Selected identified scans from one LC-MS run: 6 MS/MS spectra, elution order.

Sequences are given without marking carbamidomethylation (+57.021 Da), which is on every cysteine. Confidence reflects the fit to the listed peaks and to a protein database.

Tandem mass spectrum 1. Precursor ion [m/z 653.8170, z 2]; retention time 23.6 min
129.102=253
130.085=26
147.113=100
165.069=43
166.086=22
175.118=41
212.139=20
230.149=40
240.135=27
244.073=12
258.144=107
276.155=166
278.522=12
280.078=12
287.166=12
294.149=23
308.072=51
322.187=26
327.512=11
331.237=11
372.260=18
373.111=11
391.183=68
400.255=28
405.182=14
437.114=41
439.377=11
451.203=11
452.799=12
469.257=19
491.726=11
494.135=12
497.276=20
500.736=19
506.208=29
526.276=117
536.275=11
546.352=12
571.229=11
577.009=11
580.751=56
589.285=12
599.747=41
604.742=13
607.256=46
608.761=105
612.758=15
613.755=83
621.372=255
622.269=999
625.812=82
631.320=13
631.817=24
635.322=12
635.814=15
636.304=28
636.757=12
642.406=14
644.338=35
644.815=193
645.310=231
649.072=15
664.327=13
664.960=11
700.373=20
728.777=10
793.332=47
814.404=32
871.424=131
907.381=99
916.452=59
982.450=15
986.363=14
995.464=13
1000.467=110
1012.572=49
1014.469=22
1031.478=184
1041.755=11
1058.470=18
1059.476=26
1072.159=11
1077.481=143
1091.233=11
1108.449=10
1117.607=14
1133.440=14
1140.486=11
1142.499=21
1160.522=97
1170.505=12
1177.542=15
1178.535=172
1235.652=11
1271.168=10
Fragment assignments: 129.102 -> y1-H2O, 130.085 -> y1-NH3, 147.113 -> y1, 212.139 -> b2-H2O, 230.149 -> b2, 258.144 -> y2-H2O, 276.155 -> y2, 372.260 -> a4, 391.183 -> y3, 400.255 -> b4, 497.276 -> b5-NH3, 506.208 -> y4, 607.256 -> y5, 644.815 -> p-H2O^2, 645.310 -> p-NH3^2, 700.373 -> b6, 793.332 -> y6, 907.381 -> y7, 916.452 -> b8, 1031.478 -> b9, 1059.476 -> y9-H2O, 1077.481 -> y9, 1142.499 -> b10-H2O, 1160.522 -> b10, 1178.535 -> y10
Peptide candidates:
- KTGINWTDDEK	firm
Measured neutral mass: 1305.619 Da

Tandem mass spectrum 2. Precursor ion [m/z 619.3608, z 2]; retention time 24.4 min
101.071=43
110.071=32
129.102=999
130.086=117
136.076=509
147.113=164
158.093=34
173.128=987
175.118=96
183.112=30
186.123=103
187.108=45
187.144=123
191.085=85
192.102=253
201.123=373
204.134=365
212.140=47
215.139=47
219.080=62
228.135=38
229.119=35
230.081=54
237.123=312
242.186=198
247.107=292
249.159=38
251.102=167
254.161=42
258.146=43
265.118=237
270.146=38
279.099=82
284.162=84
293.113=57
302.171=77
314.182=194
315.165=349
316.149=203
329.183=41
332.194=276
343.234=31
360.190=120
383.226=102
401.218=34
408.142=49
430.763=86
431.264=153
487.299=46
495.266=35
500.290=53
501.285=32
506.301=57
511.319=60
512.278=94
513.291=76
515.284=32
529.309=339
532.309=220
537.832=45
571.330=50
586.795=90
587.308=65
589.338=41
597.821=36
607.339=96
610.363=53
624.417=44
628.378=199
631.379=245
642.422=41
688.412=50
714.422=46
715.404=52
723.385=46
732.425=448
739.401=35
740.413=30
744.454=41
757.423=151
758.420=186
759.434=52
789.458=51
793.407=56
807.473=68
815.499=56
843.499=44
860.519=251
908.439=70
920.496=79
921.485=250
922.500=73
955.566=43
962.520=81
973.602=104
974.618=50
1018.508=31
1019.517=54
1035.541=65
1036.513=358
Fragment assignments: 101.071 -> imm Q, 129.102 -> y1-H2O, 130.086 -> y1-NH3, 136.076 -> imm Y, 147.113 -> y1, 173.128 -> internal-TV-CO, 183.112 -> internal-TV-H2O, 186.123 -> y2-H2O, 187.108 -> y2-NH3, 187.144 -> internal-TL-CO, 201.123 -> internal-TV, 204.134 -> y2, 215.139 -> internal-TL, 228.135 -> internal-VQ, 237.123 -> a2, 242.186 -> internal-LK, 247.107 -> b2-H2O, 258.146 -> y5-NH3^2, 265.118 -> b2, 284.162 -> internal-TVT-H2O, 302.171 -> internal-TVT, 314.182 -> y3-H2O, 315.165 -> y3-NH3, 329.183 -> internal-TVQ, 332.194 -> y3, 343.234 -> internal-TLK, 360.190 -> b3-H2O, 430.763 -> y8^2, 431.264 -> y4, 487.299 -> y9^2, 506.301 -> b4, 515.284 -> y5-NH3, 529.309 -> y10-NH3^2, 532.309 -> y5, 537.832 -> y10^2, 589.338 -> b5-H2O, 607.339 -> b5, 610.363 -> p-H2O^2, 631.379 -> y6, 688.412 -> b6-H2O, 714.422 -> y7-H2O, 715.404 -> y7-NH3, 732.425 -> y7, 789.458 -> b7-H2O, 807.473 -> b7, 843.499 -> y8-NH3, 860.519 -> y8, 973.602 -> y9
Peptide candidates:
- YTLKTVTVQGK	firm
Measured neutral mass: 1236.707 Da

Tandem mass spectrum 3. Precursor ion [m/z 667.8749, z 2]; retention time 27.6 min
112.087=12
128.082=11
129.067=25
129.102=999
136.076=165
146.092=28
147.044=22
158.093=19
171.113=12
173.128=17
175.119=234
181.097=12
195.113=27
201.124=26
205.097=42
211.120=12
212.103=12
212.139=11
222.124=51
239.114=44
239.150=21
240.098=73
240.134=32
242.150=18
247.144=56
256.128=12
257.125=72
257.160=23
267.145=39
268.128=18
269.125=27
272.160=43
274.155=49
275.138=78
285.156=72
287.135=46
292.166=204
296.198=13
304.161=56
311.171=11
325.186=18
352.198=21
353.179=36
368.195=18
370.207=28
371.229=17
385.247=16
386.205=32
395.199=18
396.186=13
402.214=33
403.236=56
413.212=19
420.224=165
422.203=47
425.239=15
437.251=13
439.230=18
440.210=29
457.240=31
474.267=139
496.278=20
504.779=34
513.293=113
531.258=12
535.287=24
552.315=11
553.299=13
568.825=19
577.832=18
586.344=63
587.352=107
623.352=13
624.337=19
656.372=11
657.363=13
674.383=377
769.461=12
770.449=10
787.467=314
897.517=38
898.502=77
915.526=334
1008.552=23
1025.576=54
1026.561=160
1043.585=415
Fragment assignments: 112.087 -> imm R-NH3, 136.076 -> imm Y, 158.093 -> y1-NH3, 171.113 -> internal-AV, 173.128 -> internal-LS-CO, 175.119 -> y1, 201.124 -> internal-LS, 242.150 -> internal-QL, 257.125 -> internal-QQ, 257.160 -> internal-KQ, 272.160 -> internal-SLA, 274.155 -> b2-H2O, 275.138 -> b2-NH3, 287.135 -> y2-NH3, 292.166 -> b2, 304.161 -> y2, 370.207 -> internal-QQL, 371.229 -> internal-SLAV, 385.247 -> internal-LSLA, 386.205 -> y3-NH3, 402.214 -> b3-H2O, 420.224 -> b3, 457.240 -> y4-NH3, 474.267 -> y4, 513.293 -> y9-H2O^2, 531.258 -> b4-NH3, 577.832 -> y10-NH3^2, 586.344 -> y10^2, 587.352 -> y5, 656.372 -> y6-H2O, 657.363 -> y6-NH3, 674.383 -> y6, 769.461 -> y7-H2O, 770.449 -> y7-NH3, 787.467 -> y7, 897.517 -> y8-H2O, 898.502 -> y8-NH3, 915.526 -> y8, 1025.576 -> y9-H2O, 1026.561 -> y9-NH3, 1043.585 -> y9
Peptide candidates:
- YKQQLSLAVER	firm
Measured neutral mass: 1333.735 Da

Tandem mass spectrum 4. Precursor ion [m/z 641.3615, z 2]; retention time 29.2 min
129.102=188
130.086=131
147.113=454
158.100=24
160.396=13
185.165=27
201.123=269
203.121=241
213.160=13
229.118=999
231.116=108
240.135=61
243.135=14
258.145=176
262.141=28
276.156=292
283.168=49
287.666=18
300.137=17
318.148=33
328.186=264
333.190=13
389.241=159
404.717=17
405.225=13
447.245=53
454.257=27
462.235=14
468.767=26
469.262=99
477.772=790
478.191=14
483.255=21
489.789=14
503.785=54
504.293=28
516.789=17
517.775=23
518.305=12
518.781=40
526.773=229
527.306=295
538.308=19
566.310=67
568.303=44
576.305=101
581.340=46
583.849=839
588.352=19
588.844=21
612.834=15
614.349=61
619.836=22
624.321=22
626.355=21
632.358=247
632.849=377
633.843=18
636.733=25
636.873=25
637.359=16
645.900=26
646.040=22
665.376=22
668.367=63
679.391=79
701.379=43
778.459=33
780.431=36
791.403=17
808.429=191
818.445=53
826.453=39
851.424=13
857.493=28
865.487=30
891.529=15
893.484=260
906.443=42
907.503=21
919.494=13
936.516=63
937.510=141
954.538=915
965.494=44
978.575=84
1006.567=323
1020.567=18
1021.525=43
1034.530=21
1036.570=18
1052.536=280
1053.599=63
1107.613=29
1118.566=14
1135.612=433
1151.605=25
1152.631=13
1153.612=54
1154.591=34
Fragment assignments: 129.102 -> y1-H2O, 130.086 -> y1-NH3, 147.113 -> y1, 185.165 -> internal-LV-CO, 201.123 -> a2, 213.160 -> internal-LV, 229.118 -> b2, 243.135 -> internal-LE, 258.145 -> y2-H2O, 276.156 -> y2, 328.186 -> b3, 389.241 -> y3, 447.245 -> b8^2, 468.767 -> y8-H2O^2, 469.262 -> y8-NH3^2, 477.772 -> y8^2, 503.785 -> b9^2, 518.305 -> y9-H2O^2, 527.306 -> y9^2, 568.303 -> b10^2, 581.340 -> b5, 583.849 -> y10^2, 614.349 -> y5, 632.358 -> p-H2O^2, 632.849 -> p-NH3^2, 668.367 -> b6, 679.391 -> internal-PRSPQL, 701.379 -> y6, 857.493 -> y7, 865.487 -> a8, 893.484 -> b8, 936.516 -> y8-H2O, 937.510 -> y8-NH3, 954.538 -> y8, 978.575 -> a9, 1006.567 -> b9, 1036.570 -> y9-NH3, 1053.599 -> y9, 1107.613 -> a10, 1135.612 -> b10
Peptide candidates:
- DLVPRSPQLEK	firm
Measured neutral mass: 1280.708 Da

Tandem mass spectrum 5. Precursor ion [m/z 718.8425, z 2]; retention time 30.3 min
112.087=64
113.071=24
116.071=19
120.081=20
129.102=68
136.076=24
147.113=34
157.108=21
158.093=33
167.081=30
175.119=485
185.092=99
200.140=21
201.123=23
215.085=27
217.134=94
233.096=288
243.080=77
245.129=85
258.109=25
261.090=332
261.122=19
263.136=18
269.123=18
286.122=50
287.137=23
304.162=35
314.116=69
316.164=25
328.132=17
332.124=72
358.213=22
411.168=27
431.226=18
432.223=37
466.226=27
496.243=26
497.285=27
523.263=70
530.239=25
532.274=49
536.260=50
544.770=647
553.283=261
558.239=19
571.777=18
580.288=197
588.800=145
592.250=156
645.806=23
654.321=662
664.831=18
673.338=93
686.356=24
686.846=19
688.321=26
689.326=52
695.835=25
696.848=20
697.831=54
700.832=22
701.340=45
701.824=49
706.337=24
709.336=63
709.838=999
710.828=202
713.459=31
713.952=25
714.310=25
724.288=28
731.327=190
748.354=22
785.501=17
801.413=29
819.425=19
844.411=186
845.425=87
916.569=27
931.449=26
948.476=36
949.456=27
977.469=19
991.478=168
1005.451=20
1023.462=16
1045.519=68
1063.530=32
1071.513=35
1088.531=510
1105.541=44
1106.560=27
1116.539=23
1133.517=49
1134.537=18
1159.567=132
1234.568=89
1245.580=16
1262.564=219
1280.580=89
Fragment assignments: 112.087 -> imm R-NH3, 120.081 -> imm F, 157.108 -> y1-H2O, 158.093 -> y1-NH3, 175.119 -> y1, 217.134 -> internal-PF-CO, 233.096 -> a2, 243.080 -> b2-H2O, 245.129 -> internal-PF, 258.109 -> internal-QE, 261.090 -> b2, 287.137 -> y2-NH3, 304.162 -> y2, 314.116 -> b3-H2O, 316.164 -> internal-APF, 332.124 -> b3, 358.213 -> internal-PFL, 411.168 -> b4-H2O, 431.226 -> y6^2, 432.223 -> y3, 496.243 -> y7-NH3^2, 544.770 -> y8-NH3^2, 553.283 -> y8^2, 558.239 -> b5-H2O, 580.288 -> y9-NH3^2, 588.800 -> y9^2, 592.250 -> y4, 645.806 -> y10-NH3^2, 654.321 -> y10^2, 689.326 -> b6, 709.838 -> p-H2O^2, 731.327 -> y5-NH3, 748.354 -> y5, 844.411 -> y6-NH3, 845.425 -> b7, 977.469 -> a8, 991.478 -> y7-NH3, 1005.451 -> b8, 1088.531 -> y8-NH3, 1105.541 -> y8, 1133.517 -> b9, 1159.567 -> y9-NH3, 1234.568 -> a10, 1262.564 -> b10
Peptide candidates:
- EMAPFLRCQER	firm
Measured neutral mass: 1435.670 Da

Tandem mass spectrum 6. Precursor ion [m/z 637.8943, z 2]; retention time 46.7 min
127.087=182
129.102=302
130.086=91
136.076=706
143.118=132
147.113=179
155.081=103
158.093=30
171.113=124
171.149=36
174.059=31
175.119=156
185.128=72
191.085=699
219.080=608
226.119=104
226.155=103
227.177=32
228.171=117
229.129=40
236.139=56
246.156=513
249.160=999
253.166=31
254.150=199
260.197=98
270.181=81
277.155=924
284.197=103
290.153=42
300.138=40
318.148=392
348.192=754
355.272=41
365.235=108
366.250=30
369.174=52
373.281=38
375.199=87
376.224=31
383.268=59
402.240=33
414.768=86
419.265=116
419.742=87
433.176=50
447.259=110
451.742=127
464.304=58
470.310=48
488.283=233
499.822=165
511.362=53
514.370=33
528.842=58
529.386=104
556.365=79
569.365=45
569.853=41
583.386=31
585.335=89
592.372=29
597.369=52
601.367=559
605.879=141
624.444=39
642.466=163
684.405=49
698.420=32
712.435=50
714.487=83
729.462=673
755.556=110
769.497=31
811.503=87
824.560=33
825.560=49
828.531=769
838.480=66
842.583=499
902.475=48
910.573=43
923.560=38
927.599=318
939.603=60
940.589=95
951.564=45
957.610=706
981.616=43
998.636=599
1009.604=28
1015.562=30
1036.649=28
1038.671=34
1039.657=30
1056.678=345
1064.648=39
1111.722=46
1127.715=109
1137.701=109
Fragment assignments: 136.076 -> imm Y, 143.118 -> internal-AV-CO, 158.093 -> y1-NH3, 171.113 -> internal-AV, 175.119 -> y1, 185.128 -> internal-LA, 227.177 -> internal-LL, 228.171 -> internal-VK, 229.129 -> y2-NH3, 246.156 -> y2, 249.160 -> a2, 270.181 -> internal-AVV, 277.155 -> b2, 284.197 -> internal-LAV, 348.192 -> b3, 355.272 -> internal-KLL, 365.235 -> y6^2, 375.199 -> y3, 383.268 -> internal-LAVV, 414.768 -> y7^2, 419.265 -> a4, 447.259 -> b4, 464.304 -> y8^2, 488.283 -> y4, 499.822 -> y9^2, 556.365 -> y10^2, 601.367 -> y5, 712.435 -> y6-NH3, 729.462 -> y6, 769.497 -> b7-H2O, 811.503 -> y7-NH3, 828.531 -> y7, 910.573 -> y8-NH3, 927.599 -> y8, 981.616 -> y9-NH3, 998.636 -> y9, 1111.722 -> y10
Peptide candidates:
- YLAVVKLLEAR	firm
Measured neutral mass: 1273.774 Da

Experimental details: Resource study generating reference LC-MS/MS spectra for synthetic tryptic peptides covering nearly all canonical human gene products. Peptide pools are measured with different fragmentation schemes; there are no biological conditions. Conditions of this sample: run type: standard. Fragmentation technique: HCD. Sample: chemically synthesised peptides.